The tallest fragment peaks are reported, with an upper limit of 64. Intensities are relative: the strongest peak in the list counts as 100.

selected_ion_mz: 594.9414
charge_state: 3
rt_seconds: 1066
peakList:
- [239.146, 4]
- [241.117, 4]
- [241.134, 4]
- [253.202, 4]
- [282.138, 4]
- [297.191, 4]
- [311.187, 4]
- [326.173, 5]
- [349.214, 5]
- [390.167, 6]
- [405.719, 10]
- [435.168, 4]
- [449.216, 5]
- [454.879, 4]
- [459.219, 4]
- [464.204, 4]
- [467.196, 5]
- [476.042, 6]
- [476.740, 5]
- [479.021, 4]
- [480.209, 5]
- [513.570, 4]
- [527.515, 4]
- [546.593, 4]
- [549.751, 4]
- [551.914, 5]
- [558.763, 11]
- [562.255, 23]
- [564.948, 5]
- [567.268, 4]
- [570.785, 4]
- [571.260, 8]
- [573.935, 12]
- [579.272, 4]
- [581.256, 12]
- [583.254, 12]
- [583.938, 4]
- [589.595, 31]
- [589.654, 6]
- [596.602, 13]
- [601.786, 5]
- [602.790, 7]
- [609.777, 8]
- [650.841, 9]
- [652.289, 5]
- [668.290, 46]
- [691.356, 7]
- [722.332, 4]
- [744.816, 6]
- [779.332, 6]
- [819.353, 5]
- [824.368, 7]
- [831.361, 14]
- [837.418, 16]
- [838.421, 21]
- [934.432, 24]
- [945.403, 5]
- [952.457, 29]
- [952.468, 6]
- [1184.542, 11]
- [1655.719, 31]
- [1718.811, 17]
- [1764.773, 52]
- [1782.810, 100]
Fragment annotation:
480.209  y4
581.256  y5 +T
668.290  y6 +S
831.361  y7 +Y
945.403  y8 +N
779.332  y14 2+
297.191  b3 +KPA
691.356  b7
838.421  b8 +F
952.468  b9 +N
476.740  b9 2+
601.786  b11 2+ +YS
464.204  y8-H2O 2+
819.353  y15-NH3 2+
549.751  b10-NH3 2+
1184.542  b11-H2O
1782.810  prec
Peptide matches: {"KPAAHADFNYSTGM[+15.9949]KE": 0.99}
Modified residues: oxidation on M14
Bonds covered: 8 of 15
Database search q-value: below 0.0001
Protein match: Cytochrome c2 (CCNA_03030, A0A0H3CC26)
Observed mass: 1781.802 Da

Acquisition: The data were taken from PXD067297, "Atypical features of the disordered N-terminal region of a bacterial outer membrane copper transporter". Sample from Caulobacter vibrioides NA1000. The sample: strain: NA1000; medium: PYE. Digest: trypsin. Measurements were performed with timsTOF Pro as the instrument.